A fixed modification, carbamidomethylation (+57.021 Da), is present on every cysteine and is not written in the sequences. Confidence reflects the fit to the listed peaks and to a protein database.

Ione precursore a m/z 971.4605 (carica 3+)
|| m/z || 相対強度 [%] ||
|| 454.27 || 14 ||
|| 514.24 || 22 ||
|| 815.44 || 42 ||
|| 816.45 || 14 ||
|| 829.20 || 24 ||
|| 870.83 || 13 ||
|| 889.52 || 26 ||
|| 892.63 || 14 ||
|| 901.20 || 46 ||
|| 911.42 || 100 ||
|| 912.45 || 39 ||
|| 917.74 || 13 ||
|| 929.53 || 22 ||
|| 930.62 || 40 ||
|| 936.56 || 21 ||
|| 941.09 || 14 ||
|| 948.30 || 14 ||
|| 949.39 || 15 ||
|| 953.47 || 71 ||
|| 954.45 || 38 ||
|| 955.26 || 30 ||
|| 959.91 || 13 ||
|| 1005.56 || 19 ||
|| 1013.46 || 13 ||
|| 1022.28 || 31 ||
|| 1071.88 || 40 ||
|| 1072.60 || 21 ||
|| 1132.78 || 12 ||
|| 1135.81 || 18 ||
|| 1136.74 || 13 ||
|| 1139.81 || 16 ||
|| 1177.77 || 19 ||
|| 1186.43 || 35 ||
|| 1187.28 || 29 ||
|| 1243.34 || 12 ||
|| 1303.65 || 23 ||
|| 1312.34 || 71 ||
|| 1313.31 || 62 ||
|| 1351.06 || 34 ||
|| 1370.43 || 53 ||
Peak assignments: no ion series assigned
Sequence: unassigned
Neutral mass: 2911.360 Da

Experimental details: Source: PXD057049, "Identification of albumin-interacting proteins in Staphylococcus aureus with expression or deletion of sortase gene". This sample is of Staphylococcus aureus origin. Experimental condition: genotype: srtA deletion; treatment: albumin bait; extract: albumin pull-down. Proteolysis was carried out with trypsin. The instrument was LTQ Orbitrap Elite, and the fragmentation method was CID. Fragment tolerance: 0.5 m/z.